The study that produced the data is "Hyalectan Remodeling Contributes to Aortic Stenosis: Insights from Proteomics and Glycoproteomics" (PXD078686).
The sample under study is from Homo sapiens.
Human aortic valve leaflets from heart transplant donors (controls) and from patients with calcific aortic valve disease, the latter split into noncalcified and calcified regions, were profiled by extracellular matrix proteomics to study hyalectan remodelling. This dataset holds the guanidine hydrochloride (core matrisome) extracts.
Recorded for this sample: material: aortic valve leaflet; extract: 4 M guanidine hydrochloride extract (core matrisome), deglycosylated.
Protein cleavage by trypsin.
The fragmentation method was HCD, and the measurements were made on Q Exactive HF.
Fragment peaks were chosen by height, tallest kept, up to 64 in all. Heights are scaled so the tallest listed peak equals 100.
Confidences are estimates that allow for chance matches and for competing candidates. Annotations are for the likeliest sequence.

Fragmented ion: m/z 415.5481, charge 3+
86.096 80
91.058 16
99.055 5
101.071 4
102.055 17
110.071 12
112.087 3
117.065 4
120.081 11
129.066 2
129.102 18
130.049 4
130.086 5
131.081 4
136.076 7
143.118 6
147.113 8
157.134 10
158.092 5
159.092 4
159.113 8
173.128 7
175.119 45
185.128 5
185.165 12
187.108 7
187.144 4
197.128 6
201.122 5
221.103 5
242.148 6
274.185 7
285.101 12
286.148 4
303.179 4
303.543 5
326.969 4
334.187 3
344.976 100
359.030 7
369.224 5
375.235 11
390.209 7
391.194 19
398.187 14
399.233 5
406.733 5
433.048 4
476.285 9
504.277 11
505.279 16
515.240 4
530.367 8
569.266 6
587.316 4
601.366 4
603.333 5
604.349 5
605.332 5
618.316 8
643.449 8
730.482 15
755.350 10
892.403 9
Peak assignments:
  175.119 y1
  274.185 y2
  375.235 y3
  476.285 y4
  605.332 y5
  285.101 b2
  398.187 b3
  158.092 y1-NH3
  587.316 y5-H2O
  221.103 b2-CH4SO
  334.187 b3-CH4SO
  86.096 L/I immonium
  102.055 E immonium
  110.071 H immonium
  112.087 R-NH3 immonium
Proposed sequence: M(ox)HLLEETTVR
Probability correct: 0.99
Lower-ranked matches: none in contention
PTMs: oxidation on M1
Precursor error: -0.5 ppm
Cleavages seen: 7 of 9
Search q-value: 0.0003
Measured neutral mass: 1243.622 Da